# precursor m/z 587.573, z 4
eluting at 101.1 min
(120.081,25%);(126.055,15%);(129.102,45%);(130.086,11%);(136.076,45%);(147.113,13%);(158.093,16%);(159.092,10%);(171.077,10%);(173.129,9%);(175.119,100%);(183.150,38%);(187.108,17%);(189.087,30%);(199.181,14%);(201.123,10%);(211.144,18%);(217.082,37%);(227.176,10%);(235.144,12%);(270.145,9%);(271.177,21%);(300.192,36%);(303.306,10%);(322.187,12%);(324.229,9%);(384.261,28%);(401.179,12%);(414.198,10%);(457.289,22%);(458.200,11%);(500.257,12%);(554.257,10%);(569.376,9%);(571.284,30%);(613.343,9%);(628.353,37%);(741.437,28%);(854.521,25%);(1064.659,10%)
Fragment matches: y1-H2O at 129.102 | y1-NH3 at 130.086 | imm Y at 136.076 | y1 at 147.113 | a2 at 189.087 | b2 at 217.082 | internal PIL at 324.229 | y4 at 457.289 | y6 at 628.353 | y7 at 741.437 | y8 at 854.521 | y10 at 1064.659
Likeliest peptide: SEVYYDKSPLTPILLGNPGRK, fairly confident
Elemental formula: C107H171N27O32 | Monoisotopic mass: 2346.2583 Da | Protein's organism: Mus musculus | Observed mass: 2346.263 Da

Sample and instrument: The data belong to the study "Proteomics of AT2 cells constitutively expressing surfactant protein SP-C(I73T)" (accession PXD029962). The sample is from Mus musculus. Sample conditions: strain: C57BL/6J; material: isolated lung alveolar type 2 cells; genotype: Sftpc I73T knock-in with Emc3 deletion in AT2 cells (I73T/CreERT;Emc3 flox/flox). Enzyme used for proteolysis: trypsin. The instrument in this experiment was Q Exactive HF; ions were fragmented by HCD.